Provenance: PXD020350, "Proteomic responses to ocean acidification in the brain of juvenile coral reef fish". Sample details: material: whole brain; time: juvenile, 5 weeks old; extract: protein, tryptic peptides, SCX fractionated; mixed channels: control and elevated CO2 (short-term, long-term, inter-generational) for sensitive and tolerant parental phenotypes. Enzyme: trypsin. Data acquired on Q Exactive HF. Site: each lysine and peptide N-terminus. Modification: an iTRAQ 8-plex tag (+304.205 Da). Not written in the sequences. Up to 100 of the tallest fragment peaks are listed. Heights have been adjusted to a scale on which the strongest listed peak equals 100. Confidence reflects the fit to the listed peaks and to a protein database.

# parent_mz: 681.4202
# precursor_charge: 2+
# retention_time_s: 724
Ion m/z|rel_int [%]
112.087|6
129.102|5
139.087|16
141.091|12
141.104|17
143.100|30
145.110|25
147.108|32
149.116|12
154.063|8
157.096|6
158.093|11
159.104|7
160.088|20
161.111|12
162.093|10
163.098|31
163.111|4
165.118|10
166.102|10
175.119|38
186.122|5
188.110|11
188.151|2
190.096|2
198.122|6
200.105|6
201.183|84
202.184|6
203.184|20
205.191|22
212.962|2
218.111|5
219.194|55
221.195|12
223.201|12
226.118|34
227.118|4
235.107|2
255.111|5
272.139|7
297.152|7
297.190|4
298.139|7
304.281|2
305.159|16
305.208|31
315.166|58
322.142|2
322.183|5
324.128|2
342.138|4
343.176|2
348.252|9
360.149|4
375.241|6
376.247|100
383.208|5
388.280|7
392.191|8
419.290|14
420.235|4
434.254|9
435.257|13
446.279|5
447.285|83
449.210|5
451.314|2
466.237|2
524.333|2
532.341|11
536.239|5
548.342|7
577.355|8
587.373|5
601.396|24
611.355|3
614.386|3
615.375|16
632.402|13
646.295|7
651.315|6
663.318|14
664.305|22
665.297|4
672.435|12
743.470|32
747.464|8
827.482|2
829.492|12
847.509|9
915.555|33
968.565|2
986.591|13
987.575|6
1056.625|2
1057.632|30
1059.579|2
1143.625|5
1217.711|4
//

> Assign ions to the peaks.
218.111: y2 +QA, 315.166: y3 +P, 747.464: y4 +K, 915.555: y6 +PA, 986.591: y7 +A, 376.247: b1 +A, 447.285: b2 +A, 615.375: b4 +PA, 524.333: b5++ +K, 297.152: y3-H2O, 298.139: y3-NH3, 348.252: a1, 419.290: a2, 601.396: PAK internal, 672.435: APAK internal

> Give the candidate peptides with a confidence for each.
AAPAKPQA
Reliability: very strong

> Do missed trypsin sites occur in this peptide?
Zero missed sites.

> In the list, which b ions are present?
b1, b2, b4 and b5.

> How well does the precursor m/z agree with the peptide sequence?
The calculated m/z comes out at 681.4217, for an error of -2.2 ppm.

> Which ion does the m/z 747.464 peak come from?
The ion y4 accounts for m/z 747.464: the last 4 residues (KPQA), charge 1+.